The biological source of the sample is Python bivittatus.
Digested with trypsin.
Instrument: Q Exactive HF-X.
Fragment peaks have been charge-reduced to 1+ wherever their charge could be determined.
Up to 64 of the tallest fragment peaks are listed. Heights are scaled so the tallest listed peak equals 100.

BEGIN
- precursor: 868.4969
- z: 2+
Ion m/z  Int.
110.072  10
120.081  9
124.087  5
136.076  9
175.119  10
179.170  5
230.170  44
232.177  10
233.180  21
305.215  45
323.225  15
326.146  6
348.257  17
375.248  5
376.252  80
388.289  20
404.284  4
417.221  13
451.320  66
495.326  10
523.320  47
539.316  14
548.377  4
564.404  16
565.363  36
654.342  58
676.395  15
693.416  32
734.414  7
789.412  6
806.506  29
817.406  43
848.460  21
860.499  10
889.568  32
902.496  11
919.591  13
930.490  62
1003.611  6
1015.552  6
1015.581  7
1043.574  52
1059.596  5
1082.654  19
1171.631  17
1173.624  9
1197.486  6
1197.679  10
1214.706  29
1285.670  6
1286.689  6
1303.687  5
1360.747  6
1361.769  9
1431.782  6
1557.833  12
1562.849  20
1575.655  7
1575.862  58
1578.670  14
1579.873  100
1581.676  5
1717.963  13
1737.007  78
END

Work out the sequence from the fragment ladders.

Taking the precursor at m/z 868.4969 with its charge of 2+, we get a neutral mass of 1734.979 Da.

The y ions, taken from the C-terminus, build up from water plus a proton (19.018):
y1 451.320: +432.302 = K(+304.21)
y2 565.363: +114.043 = N
y3 693.416: +128.053 = Q
y4 806.506: +113.090 = L/I
y5 919.591: +113.085 = L/I
y6 1082.654: +163.063 = Y
y7 1197.679: +115.025 = D
y8 1360.747: +163.068 = Y
From the last y ion to the intact peptide (MH+): 375.24 = A with the terminal +304.21

b ladder (N-terminus first), start = proton (1.007):
b1 376.252: +375.245 = A with the terminal +304.21
b2 539.316: +163.064 = Y
b3 654.342: +115.026 = D
b4 817.406: +163.064 = Y
b5 930.490: +113.084 = L/I
b6 1043.574: +113.084 = L/I
b7 1171.631: +128.057 = Q
b8 1285.670: +114.039 = N
Final b -> MH+ less water: 432.31 = K(+304.21)

(+304.21)-AYDYLIQNK(+304.21) matches; calculated mass 1734.980 Da. The masses do not tell L from I, so that choice is not read from the ladders.

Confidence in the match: 99%
Interpreted peaks: b1 376.252, y1 451.320, b5 930.490, b3 654.342, b6 1043.574, whole tag 305.215, b4 817.406, y2 565.363, y3 693.416, y4 806.506, y6 1082.654, b7 1171.631, a1 348.257, y3-NH3 676.395, b2 539.316, y5 919.591, a5 902.496, y7 1197.679, imm(Y) 136.076, a6 1015.581, y8 1360.747, a4 789.412, b8 1285.670